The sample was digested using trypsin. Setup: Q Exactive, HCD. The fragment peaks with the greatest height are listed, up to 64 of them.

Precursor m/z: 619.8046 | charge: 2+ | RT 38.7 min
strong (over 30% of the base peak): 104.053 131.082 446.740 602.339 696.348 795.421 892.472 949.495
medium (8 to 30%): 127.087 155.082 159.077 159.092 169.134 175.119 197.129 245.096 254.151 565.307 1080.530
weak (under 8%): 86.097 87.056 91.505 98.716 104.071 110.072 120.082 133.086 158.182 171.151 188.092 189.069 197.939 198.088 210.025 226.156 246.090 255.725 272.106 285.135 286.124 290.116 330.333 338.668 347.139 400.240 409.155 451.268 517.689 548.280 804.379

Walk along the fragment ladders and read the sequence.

In neutral form, the 2+ precursor at m/z 619.8046 has a mass of 1237.595 Da.

y series, C-terminal end first, starting from the mass of water plus a proton (19.018):
y1 175.119: +156.101 = R
y3 451.268: +276.149 = tentatively L/I + Y, order unknown
y4 565.307: +114.039 = N
y5 696.348: +131.041 = M
y6 795.421: +99.073 = V
y7 892.472: +97.051 = P
y8 949.495: +57.023 = G
y9 1080.530: +131.035 = M
Intact peptide (MH+) less the final y ion: 158.07 = tentatively A + S, or G + T, order unknown

The b-ion series, read from the N-terminus, with a start of 1.007 (one proton):
b2 159.077: +158.070 = tentatively A + S, or G + T, order unknown
b3 290.116: +131.039 = M
b4 347.139: +57.023 = G

From these steps alone: {158.070}MGPVMN{276.149}R.

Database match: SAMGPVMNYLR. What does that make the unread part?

Gap 158.070 -> SA (158.069)
Gap 276.149 -> YL (276.147)
Peptide mass: 1237.595 Da (calculated).

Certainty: confident, 99%
Ions assigned:
86.10	imm. L/I
87.06	imm. N
104.05	imm. M
127.09	int GP-CO
131.08	a2
155.08	int GP
159.08	b2
169.13	int PV-CO
175.12	y1
189.07	int MG
197.13	int PV
246.09	int MN
254.15	int GPV
272.11	b3-H2O
286.12	int MGP
290.12	b3
347.14	b4
409.16	int MNY
446.74	y7^2
451.27	y3
548.28	y4-NH3
565.31	y4
696.35	y5
795.42	y6
892.47	y7
949.50	y8
1080.53	y9